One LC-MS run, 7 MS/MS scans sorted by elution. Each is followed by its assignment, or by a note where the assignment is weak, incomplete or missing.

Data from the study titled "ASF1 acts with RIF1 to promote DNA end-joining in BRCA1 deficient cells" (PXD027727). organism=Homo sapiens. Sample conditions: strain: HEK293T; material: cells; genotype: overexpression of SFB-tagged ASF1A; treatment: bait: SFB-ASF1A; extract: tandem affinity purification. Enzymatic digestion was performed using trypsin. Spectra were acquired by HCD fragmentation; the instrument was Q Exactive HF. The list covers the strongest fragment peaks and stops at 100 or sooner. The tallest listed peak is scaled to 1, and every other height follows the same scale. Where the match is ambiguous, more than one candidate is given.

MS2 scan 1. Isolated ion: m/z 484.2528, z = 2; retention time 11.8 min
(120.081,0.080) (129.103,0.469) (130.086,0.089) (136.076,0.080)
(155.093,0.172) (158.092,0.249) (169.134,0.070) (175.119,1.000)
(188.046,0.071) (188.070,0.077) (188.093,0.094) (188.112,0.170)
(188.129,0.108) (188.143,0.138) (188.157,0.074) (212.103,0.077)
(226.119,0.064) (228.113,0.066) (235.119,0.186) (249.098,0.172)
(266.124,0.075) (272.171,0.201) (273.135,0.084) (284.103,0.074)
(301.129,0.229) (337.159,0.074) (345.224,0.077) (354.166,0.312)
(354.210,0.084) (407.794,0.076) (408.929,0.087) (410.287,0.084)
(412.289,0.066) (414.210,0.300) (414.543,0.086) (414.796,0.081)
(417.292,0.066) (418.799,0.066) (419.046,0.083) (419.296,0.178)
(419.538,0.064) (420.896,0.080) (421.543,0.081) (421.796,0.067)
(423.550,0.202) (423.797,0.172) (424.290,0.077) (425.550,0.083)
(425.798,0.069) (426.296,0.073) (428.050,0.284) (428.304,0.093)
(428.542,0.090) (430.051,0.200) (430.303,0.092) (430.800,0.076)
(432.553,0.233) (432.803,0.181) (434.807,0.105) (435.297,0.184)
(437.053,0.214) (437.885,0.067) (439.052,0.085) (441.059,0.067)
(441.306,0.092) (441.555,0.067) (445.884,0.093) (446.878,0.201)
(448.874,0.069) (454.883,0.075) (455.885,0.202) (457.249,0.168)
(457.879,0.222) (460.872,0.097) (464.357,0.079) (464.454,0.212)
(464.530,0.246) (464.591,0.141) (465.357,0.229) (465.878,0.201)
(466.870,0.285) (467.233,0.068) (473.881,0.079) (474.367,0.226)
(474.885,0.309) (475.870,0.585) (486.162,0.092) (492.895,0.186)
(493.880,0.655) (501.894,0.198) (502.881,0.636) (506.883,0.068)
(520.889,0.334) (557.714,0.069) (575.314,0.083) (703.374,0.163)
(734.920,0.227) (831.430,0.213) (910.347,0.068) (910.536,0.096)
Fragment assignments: none
Sequences that fit: not identified

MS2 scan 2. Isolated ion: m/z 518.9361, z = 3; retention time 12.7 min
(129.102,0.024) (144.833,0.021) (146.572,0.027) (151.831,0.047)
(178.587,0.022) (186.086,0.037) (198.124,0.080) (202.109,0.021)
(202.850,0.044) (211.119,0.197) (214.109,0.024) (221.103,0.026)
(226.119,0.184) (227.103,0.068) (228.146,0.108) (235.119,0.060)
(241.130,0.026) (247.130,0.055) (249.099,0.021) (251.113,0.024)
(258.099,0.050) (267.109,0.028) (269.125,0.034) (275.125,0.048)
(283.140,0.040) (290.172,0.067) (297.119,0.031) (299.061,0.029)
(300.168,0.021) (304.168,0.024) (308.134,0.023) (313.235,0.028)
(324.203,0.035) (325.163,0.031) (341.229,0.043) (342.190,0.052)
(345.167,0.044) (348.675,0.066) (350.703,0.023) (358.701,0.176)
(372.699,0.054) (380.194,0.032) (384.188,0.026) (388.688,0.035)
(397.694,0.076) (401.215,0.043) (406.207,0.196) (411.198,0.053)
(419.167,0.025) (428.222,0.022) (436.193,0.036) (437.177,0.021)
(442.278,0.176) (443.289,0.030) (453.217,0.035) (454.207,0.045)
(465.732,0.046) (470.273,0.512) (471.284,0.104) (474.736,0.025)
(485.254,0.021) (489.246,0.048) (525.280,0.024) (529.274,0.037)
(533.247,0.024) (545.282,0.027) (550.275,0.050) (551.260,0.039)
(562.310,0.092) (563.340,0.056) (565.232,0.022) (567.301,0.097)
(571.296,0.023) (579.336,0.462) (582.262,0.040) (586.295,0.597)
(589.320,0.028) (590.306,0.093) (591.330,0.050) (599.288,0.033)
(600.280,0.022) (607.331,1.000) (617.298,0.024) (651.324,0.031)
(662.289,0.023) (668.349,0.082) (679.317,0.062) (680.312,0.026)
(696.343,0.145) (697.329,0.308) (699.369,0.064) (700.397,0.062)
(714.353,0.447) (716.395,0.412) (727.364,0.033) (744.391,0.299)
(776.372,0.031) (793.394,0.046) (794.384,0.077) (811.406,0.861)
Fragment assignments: none
Sequences that fit: unassigned

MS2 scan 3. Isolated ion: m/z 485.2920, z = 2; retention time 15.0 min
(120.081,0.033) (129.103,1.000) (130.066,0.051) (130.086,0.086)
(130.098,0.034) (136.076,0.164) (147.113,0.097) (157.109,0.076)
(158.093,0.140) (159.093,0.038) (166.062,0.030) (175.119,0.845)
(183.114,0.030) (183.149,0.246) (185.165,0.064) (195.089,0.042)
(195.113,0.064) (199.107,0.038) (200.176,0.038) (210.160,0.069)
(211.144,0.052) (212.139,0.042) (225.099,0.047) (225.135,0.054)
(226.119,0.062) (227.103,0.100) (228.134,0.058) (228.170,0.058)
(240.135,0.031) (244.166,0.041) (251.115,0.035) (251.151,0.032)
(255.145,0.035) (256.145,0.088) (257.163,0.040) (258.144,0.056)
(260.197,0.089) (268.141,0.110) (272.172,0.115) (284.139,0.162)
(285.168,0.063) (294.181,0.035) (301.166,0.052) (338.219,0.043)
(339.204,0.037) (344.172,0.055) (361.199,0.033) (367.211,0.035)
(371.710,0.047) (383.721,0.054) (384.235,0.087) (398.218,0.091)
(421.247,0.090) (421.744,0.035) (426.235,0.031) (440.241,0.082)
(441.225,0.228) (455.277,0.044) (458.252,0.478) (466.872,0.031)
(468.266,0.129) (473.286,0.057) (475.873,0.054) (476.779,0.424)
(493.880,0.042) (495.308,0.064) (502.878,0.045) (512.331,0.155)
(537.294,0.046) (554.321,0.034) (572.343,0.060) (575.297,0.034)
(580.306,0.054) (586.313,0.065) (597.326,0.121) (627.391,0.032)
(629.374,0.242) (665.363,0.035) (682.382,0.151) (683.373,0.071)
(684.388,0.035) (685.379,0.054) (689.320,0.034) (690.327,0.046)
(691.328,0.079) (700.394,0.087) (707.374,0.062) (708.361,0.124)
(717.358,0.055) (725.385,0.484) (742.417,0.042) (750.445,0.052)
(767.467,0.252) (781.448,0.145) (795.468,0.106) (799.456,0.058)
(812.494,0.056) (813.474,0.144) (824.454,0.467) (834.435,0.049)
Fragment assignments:
y1 +R	175.119
y2 +W	361.199
y3 +P	458.252
y5 +QR	742.417
y5^2	371.710
y6^2 +V	421.247
b2 +KV	228.170
b4 +QR	512.331
b6 +PW	795.468
y1-H2O	157.109
y1-NH3	158.093
y2-NH3	344.172
y3-H2O	440.241
y3-NH3	441.225
y4-NH3	597.326
y5-NH3	725.385
y6-NH3	824.454
b2-H2O	210.160
b2-NH3	211.144
b3-H2O	338.219
b3-NH3	339.204
b4-NH3	495.308
a2	200.176
a6	767.467
prec-NH3^2	476.779
internal-VQR	384.235
imm. W	159.093
Sequences that fit:
#1 KVQRPWR [0.99]
From protein: Propionyl-CoA carboxylase beta chain, mitochondrial (PCCB, P05166)
Residues: 526-532

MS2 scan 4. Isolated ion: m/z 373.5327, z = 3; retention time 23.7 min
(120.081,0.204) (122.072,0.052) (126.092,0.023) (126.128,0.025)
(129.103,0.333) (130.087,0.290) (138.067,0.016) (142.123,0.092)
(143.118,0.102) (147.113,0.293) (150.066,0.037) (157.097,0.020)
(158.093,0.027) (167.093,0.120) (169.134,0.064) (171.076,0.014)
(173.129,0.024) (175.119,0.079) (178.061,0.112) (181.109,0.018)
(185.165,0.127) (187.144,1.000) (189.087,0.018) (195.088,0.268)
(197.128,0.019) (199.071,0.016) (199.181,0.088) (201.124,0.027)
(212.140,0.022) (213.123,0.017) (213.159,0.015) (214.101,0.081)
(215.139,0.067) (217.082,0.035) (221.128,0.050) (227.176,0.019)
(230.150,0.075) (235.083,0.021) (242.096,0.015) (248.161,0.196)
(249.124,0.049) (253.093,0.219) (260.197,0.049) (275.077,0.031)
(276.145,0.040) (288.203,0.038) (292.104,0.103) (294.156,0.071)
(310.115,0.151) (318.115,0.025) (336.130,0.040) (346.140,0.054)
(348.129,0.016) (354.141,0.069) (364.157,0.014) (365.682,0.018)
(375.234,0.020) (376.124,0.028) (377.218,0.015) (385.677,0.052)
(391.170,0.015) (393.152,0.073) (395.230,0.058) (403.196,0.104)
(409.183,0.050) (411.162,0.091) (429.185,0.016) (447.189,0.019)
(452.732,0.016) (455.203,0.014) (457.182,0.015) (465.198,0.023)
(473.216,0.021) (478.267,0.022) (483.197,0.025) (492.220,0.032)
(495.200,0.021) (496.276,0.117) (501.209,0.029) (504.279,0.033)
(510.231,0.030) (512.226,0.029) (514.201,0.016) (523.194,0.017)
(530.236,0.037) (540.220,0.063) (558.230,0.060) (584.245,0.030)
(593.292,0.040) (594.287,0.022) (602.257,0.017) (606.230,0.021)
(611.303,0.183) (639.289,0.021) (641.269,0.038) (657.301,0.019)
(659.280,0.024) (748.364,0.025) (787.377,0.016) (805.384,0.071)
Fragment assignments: none
Sequences that fit: unassigned

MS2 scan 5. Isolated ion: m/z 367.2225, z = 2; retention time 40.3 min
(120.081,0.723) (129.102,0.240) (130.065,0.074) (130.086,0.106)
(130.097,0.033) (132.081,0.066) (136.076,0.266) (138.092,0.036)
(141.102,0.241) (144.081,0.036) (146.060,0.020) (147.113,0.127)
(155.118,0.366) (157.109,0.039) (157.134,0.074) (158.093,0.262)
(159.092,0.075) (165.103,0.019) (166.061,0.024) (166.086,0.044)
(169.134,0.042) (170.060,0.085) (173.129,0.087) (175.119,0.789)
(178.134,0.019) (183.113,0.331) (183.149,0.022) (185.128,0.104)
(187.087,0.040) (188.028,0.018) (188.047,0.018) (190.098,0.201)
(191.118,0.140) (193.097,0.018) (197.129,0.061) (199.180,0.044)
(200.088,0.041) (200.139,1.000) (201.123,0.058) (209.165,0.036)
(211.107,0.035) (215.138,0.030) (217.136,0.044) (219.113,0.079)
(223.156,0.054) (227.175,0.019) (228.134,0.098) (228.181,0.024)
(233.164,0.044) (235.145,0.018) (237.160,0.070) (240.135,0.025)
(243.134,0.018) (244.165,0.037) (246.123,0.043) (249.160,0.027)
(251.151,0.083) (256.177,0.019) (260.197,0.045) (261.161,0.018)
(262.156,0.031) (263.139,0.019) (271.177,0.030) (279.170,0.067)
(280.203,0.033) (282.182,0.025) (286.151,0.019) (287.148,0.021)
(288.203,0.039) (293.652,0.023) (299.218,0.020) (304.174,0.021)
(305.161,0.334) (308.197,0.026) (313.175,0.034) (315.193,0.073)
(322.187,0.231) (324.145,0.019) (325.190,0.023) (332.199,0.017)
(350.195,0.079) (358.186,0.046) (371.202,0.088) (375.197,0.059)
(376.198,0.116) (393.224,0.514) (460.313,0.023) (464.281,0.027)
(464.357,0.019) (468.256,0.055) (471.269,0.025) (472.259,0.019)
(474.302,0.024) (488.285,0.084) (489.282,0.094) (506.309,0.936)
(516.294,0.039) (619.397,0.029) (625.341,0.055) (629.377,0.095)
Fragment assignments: none
Sequences that fit: unidentified

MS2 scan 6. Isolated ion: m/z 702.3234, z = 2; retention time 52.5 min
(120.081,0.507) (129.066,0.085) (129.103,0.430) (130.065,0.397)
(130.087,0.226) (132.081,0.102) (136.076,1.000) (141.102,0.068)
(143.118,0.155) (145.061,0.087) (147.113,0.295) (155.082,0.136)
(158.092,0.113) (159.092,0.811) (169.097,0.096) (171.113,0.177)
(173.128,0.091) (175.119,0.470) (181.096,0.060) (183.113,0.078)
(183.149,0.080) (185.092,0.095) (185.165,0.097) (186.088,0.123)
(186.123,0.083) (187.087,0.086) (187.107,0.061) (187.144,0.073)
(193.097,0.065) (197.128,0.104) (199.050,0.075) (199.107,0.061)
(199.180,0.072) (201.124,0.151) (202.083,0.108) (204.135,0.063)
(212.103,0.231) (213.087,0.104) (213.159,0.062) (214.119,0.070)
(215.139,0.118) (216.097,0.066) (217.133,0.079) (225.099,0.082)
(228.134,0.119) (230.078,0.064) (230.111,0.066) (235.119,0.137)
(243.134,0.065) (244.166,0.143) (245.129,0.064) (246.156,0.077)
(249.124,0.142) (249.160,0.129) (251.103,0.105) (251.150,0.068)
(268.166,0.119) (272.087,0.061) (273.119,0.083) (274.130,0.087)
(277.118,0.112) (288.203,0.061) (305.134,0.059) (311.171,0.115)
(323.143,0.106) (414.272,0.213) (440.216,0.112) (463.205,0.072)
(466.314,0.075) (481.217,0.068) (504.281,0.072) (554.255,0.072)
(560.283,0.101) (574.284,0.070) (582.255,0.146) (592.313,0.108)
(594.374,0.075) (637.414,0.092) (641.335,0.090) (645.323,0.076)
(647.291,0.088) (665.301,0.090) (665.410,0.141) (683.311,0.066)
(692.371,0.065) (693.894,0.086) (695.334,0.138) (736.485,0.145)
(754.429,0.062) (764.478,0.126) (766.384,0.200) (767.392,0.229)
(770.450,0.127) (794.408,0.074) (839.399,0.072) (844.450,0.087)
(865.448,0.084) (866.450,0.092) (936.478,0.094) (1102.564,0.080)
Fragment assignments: none
Sequences that fit: unknown

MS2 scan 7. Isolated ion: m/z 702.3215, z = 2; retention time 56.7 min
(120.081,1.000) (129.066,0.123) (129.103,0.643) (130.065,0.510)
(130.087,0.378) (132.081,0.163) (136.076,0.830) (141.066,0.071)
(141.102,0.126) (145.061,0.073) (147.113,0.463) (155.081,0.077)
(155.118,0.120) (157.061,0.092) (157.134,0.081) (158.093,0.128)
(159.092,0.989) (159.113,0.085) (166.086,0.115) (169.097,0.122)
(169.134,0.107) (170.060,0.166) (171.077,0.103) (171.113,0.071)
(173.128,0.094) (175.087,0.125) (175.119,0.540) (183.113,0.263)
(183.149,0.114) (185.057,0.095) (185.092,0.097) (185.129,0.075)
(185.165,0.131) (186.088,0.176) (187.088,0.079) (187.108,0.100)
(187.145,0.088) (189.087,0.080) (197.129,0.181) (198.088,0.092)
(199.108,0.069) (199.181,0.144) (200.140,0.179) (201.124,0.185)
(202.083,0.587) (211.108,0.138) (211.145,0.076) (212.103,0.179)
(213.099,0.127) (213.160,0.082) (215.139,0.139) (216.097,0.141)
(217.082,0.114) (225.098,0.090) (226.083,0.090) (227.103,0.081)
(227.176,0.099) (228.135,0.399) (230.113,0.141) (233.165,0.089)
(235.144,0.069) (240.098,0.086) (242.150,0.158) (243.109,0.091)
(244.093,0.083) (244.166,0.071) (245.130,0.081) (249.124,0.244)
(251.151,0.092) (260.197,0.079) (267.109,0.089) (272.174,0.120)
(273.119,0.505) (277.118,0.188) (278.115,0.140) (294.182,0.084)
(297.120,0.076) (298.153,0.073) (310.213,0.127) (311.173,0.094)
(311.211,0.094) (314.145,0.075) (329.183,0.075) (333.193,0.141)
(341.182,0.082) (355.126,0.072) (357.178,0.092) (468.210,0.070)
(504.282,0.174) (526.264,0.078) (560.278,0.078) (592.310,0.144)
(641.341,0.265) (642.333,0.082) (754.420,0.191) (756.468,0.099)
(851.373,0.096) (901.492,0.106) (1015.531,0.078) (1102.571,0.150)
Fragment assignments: none
Sequences that fit: unassigned